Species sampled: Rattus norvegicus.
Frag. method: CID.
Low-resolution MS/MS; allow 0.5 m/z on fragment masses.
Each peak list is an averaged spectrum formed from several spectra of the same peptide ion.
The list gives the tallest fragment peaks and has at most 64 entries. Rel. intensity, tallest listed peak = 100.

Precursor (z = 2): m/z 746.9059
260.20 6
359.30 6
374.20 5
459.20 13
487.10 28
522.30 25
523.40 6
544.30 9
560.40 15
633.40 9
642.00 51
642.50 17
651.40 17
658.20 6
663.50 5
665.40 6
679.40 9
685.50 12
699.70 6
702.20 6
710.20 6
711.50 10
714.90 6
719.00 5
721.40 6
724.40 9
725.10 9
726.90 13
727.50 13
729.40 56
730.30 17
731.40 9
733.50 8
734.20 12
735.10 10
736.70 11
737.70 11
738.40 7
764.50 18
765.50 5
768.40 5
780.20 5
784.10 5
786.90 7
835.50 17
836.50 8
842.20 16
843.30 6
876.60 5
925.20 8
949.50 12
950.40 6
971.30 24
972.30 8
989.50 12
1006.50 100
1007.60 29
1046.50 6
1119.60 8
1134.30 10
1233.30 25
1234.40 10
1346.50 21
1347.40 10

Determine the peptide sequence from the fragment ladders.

The precursor's neutral mass is 1491.797 Da, given m/z 746.9059 and charge 2+.

y ions, from the C-terminus, starting at water plus a proton (19.018):
y2 260.20: +241.18 = perhaps K/Q + L/I (order unknown)
y3 359.30: +99.10 = V
y4 522.30: +163.00 = Y
y5 651.40: +129.10 = E
y6 764.50: +113.10 = L/I
y7 835.50: +71.00 = A
y8 949.50: +114.00 = N
y9 1006.50: +57.00 = G
y10 1119.60: +113.10 = L/I
Going from the last y ion to the whole peptide (MH+): 373.20 = an unread stretch

b ladder, read from the N-terminal end, beginning with a proton (1.007):
b? 374.20: +373.19 = an unread stretch
b? 487.10: +112.90 = L/I
b? 544.30: +57.20 = G
b? 658.20: +113.90 = N
b? 729.40: +71.20 = A
b? 842.20: +112.80 = L/I
b? 971.30: +129.10 = E
b? 1134.30: +163.00 = Y
b? 1346.50: +212.20 = perhaps D + P, or L/I + V (order unknown)
The whole peptide (MH+ - H2O) lies 128.29 above the last b ion, matching K/Q

From b 1346.50, y 260.20 and the neutral mass: 112.89 = L/I

Sequence with mass gaps: {373.19}LGNALEYVL(K/Q). L stands for leucine or isoleucine, which have the same mass.

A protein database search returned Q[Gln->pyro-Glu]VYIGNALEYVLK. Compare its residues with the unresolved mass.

Gap 373.19 -> Q[Gln->pyro-Glu]VY (373.164)
Total: 1491.797 Da calculated, 1491.797 Da from the precursor.

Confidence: near certain
Assigned peaks: 260.20 [y2] | 359.30 [y3] | 522.30 [y4] | 651.40 [y5] | 764.50 [y6] | 835.50 [y7] | 949.50 [y8] | 1006.50 [y9] | 1119.60 [y10] | 560.40 [y10++] | 642.00 [y11++] | 374.20 [b3] | 487.10 [b4] | 544.30 [b5] | 658.20 [b6] | 729.40 [b7] | 842.20 [b8] | 971.30 [b9] | 1134.30 [b10] | 1346.50 [b12] | 989.50 [y9-NH3] | 459.20 [a4] | 523.40 [y4 13C] | 730.30 [b7 13C] | 765.50 [y6 13C] | 836.50 [y7 13C] | 843.30 [b8 13C] | 950.40 [y8 13C] | 972.30 [b9 13C] | 1007.60 [y9 13C] | 1347.40 [b12 13C]